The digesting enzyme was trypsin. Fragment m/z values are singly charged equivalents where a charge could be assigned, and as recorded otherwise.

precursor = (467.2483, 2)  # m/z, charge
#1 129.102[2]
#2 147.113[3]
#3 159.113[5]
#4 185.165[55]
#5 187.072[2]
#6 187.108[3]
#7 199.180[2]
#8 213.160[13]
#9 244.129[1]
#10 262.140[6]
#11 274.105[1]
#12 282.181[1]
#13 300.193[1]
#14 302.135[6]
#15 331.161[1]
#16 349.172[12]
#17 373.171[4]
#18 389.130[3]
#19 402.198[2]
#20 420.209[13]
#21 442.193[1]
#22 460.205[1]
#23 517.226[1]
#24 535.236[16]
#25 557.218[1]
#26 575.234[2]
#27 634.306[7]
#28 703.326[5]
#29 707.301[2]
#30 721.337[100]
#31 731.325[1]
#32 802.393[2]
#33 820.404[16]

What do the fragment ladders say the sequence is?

The precursor has m/z 467.2483 and charge 2+, which gives a neutral mass of 932.482 Da.

Start at 19.018 (water plus a proton) and follow the y series from the C-terminus:
y1 147.113: +128.095 = K
y2 262.140: +115.027 = D
y3 349.172: +87.032 = S
y4 420.209: +71.037 = A
y5 535.236: +115.027 = D
y6 634.306: +99.070 = V
y7 721.337: +87.031 = S
y8 820.404: +99.067 = V
Last y -> MH+ (whole peptide): 113.09 = L/I

The b ladder begins at 1.007 (a proton) and is read from the N-terminus:
b2 213.160: +212.153 = tentatively L/I + V, order unknown
b3 300.193: +87.033 = S

The spectrum is assigned to LVSVDASDK, calculated mass 932.481 Da. The ladders do not distinguish L from I.

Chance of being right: 99%
Fragment annotation: y1-H2O = 129.102, y1 = 147.113, int. VS-CO = 159.113, a2 = 185.165, int. DA = 187.072, int. VS = 187.108, b2 = 213.160, y2-H2O = 244.129, y2 = 262.140, int. DAS = 274.105, b3-H2O = 282.181, b3 = 300.193, int. SVD = 302.135, y3-H2O = 331.161, y3 = 349.172, int. SVDA = 373.171, int. DASD = 389.130, y4-H2O = 402.198, y4 = 420.209, y5-H2O = 517.226, y5 = 535.236, y6 = 634.306, y7-H2O = 703.326, y7 = 721.337, y8-H2O = 802.393, y8 = 820.404